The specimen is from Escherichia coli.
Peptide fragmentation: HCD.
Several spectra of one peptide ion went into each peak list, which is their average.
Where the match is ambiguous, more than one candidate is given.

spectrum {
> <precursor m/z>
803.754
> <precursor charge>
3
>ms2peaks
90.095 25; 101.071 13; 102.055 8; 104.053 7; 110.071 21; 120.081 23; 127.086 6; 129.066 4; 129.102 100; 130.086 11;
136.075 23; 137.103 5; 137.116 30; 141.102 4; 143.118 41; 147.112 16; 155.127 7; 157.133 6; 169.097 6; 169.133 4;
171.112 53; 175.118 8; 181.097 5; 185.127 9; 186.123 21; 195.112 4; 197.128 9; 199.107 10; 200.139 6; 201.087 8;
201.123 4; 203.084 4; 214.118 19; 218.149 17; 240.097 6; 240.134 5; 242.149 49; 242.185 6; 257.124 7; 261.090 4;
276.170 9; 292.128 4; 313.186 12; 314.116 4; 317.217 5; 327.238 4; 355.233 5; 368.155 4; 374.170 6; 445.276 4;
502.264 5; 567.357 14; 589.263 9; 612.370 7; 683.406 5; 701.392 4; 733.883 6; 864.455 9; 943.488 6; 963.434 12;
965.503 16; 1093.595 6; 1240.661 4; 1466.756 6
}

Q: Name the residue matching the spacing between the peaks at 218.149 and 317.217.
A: The residue mass of valine (V) is 99.068, which matches the gap of 99.068.

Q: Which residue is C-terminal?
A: Lysine, K.

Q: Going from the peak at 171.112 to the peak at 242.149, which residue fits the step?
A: Gap of 71.037 observed, consistent with residue mass 71.037 for alanine (A).

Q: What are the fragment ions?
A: 101.071 is immonium Q; 102.055 is immonium E; 104.053 is immonium M; 120.081 is immonium F; 129.102 is y1-H2O; 130.086 is y1-NH3; 136.075 is immonium Y; 143.118 is a2; 147.112 is y1; 157.133 is int(AL-CO); 171.112 is b2; 185.127 is int(AL); 200.139 is y2-H2O; 201.087 is int(EA); 201.123 is y2-NH3; 203.084 is int(AM); 218.149 is y2; 242.149 is b3; 242.185 is int(LK); 257.124 is int(QQ); 261.090 is int(ME); 276.170 is int(FK); 292.128 is int(YQ); 317.217 is y3; 327.238 is a4; 355.233 is b4; 374.170 is int(PEF); 445.276 is y4; 502.264 is int(PEFK); 612.370 is b6; 683.406 is b7; 701.392 is y6; 733.883 is y12 2+; 864.455 is y7; 943.488 is b9; 965.503 is y8; 1093.595 is y9; 1240.661 is y10; 1466.756 is y12

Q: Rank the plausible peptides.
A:
1) AVALKEAMEPEFKTYQQQVAK - 0.99

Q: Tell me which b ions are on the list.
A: b2, b3, b4, b6, b7 and b9.

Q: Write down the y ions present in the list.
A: y1, y2, y3, y4, y6, y7, y8, y9, y10 and y12.

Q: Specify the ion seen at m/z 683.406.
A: m/z 683.406 is labelled b7, which refers to the first 7 residues (AVALKEA), charge 1+.

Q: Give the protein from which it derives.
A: Serine hydroxymethyltransferase (glyA, P0A825), residues 273 to 293.